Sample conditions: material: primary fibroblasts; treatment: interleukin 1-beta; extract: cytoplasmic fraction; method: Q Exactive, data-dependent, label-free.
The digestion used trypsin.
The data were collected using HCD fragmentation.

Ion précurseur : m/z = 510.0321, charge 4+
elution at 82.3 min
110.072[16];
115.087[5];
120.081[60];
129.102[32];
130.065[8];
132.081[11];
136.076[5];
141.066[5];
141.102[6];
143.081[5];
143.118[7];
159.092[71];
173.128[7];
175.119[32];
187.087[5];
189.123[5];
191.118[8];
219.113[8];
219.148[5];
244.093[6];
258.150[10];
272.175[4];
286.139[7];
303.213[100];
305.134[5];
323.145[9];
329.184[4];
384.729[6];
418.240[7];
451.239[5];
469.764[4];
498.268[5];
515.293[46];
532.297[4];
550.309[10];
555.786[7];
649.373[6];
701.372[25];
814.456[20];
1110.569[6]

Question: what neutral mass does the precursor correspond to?
Applying (m/z − 1.00728) × 4 yields 2036.099 Da.

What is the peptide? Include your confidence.
ANHKVVFAADGILWPDKR
Assignment confidence: 0.99

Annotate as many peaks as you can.
303.213 [y2+]; 159.092 [immonium W]; 120.081 [immonium F]; 515.293 [y4+]; 175.119 [y1+]; 701.372 [y5+]; 814.456 [y6+]; 110.072 [immonium H]; 550.309 [b5+]; 258.150 [y4++]; 323.145 [b3+]; 191.118 [int FA-CO]; 219.113 [int FA]; 555.786 [b11++]; 286.139 [int DGI]; 418.240 [y3+]; 244.093 [int ADG]; 649.373 [b6+]; 1110.569 [b11+]; 451.239 [b4+]; 498.268 [y4-NH3+]; 305.134 [b3-H2O+]; 115.087 [int AA-CO]; 143.081 [int AA]; 469.764 [b9++]; 532.297 [b5-H2O+]